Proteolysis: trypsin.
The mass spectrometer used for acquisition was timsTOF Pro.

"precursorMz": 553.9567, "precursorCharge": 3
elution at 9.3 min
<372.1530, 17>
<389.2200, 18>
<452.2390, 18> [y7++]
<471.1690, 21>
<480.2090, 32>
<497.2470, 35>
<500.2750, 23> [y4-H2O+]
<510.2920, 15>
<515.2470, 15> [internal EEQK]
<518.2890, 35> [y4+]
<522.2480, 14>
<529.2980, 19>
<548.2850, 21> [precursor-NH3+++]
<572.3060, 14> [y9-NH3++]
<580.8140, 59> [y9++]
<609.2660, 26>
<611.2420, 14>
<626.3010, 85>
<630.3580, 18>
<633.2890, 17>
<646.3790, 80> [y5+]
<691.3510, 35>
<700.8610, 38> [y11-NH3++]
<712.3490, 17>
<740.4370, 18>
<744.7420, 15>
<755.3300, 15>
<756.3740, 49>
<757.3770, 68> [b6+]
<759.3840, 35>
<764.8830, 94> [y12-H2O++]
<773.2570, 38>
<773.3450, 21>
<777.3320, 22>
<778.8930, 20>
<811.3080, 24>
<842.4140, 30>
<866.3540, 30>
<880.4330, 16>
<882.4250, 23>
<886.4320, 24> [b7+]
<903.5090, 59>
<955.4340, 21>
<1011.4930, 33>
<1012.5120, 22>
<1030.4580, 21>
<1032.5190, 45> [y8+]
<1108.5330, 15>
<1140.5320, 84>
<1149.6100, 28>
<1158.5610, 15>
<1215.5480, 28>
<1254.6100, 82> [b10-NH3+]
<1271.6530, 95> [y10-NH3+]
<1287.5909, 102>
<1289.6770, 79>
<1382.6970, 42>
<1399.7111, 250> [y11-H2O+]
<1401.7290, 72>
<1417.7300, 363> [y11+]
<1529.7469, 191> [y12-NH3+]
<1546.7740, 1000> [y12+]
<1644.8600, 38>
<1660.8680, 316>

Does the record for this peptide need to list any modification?
The answer is no.

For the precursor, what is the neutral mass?
1658.848 Da, found by subtracting 1.00728 from the m/z and multiplying the difference by 3.

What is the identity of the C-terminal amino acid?
Lysine, symbol K.

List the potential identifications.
{"IEEQKEEQKELEK": "99%"}

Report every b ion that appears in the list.
b6 and b7.

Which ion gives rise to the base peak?
m/z 1546.7740, ion y12+, the last 12 residues (EEQKEEQKELEK), charge 1+.

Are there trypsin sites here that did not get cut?
2 (after K5 and K9).

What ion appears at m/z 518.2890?
m/z 518.2890 is assigned as y4+, that is, the last 4 residues (ELEK), charge 1+.